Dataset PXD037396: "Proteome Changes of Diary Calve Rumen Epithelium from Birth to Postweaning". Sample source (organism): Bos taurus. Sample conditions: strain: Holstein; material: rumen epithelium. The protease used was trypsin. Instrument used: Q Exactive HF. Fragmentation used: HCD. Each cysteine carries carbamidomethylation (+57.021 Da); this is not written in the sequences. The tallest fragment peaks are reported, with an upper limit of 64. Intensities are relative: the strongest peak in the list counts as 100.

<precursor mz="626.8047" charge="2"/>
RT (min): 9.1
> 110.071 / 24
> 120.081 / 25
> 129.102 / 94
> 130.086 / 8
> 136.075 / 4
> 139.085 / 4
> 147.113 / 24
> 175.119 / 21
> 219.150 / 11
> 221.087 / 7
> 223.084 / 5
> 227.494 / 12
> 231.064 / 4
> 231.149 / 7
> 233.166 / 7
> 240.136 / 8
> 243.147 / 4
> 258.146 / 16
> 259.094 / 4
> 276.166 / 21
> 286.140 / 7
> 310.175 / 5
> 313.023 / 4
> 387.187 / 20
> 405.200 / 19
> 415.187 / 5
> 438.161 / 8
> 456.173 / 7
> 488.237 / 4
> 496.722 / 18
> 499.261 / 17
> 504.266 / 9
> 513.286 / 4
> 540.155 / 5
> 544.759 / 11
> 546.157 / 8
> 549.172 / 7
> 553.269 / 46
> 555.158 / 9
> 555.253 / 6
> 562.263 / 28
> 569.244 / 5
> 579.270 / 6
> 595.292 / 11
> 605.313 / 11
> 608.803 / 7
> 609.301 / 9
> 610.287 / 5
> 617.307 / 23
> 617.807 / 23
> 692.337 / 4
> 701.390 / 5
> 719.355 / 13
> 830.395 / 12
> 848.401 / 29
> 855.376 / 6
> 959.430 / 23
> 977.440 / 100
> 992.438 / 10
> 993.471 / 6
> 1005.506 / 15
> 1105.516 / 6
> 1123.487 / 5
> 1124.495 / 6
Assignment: FKEENTVEEK (confident)
Error: -2.8 ppm
Intensity explained: 57%
Bond coverage: 8 of 9
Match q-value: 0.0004
What each peak is: 120.08 is F immonium; 129.10 is y1-H2O; 130.09 is y1-NH3; 147.11 is y1; 258.15 is y2-H2O; 259.09 is internal EE; 276.17 is b2; 387.19 is y3-H2O; 405.20 is y3; 504.27 is y4; 544.76 is b9-H2O++; 553.27 is y9++; 605.31 is y5; 617.81 is parent-H2O++; 719.36 is y6; 830.40 is b7-H2O; 848.40 is b7; 959.43 is b8-H2O; 977.44 is b8; 1105.52 is y9